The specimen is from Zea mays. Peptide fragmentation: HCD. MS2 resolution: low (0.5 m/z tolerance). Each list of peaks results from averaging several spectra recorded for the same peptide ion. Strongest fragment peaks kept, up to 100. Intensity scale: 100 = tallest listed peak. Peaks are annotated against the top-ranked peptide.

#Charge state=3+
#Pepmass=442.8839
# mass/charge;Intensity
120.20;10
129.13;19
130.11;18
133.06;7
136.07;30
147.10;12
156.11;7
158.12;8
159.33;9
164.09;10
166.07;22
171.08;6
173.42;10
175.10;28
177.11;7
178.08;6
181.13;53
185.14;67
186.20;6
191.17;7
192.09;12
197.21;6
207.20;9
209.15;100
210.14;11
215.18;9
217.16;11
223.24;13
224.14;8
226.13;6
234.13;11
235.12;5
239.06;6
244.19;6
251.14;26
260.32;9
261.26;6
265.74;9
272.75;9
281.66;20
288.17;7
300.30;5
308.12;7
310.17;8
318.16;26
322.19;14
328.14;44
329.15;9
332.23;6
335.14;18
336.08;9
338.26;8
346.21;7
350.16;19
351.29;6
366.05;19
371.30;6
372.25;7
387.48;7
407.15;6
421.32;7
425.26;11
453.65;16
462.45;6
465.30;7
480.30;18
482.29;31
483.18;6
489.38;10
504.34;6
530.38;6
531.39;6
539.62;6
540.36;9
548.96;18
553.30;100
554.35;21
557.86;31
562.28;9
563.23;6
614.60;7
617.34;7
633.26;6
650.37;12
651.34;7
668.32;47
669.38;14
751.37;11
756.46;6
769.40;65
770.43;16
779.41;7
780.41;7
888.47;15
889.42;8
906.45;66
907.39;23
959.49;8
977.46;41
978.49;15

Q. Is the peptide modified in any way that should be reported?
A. Yes, the peptide is modified: carbamidomethylation on C10.

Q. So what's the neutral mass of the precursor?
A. 1325.630 Da, which is the difference m/z − 1.00728 multiplied by 3.

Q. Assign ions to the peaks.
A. {"y1 +R": 175.10, "y2 +C(+57.02)": 335.14, "y3 +F": 482.29, "y4 +A": 553.30, "y5 +D": 668.32, "y6 +T": 769.40, "y7 +H": 906.45, "y7++": 453.65, "y8 +A": 977.46, "y8++": 489.38, "y9++ +H": 557.86, "b3 +VIH": 350.16, "b4 +A": 421.32, "y1-NH3": 158.12, "y2-NH3": 318.16, "y6-H2O": 751.37, "y8-H2O": 959.49, "b3-H2O": 332.23, "b5-H2O": 540.36, "b7-H2O": 756.46, "a2": 185.14, "Imm-F": 120.20, "b3 iso1": 351.29, "y3 iso1": 483.18, "y4 iso1": 554.35, "y5 iso1": 669.38, "y6 iso1": 770.43, "y7 iso1": 907.39, "y8 iso1": 978.49}

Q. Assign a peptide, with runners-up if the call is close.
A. VIHAHTDAFC(+57.02)R
Probability: 99%
Also possible: none

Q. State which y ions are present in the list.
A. y1, y2, y3, y4, y5, y6, y7, y8 and y9.

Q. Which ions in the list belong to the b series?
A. b3 and b4.

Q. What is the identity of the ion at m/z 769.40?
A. The ion y6 accounts for m/z 769.40: the last 6 residues (TDAFCR), charge 1+.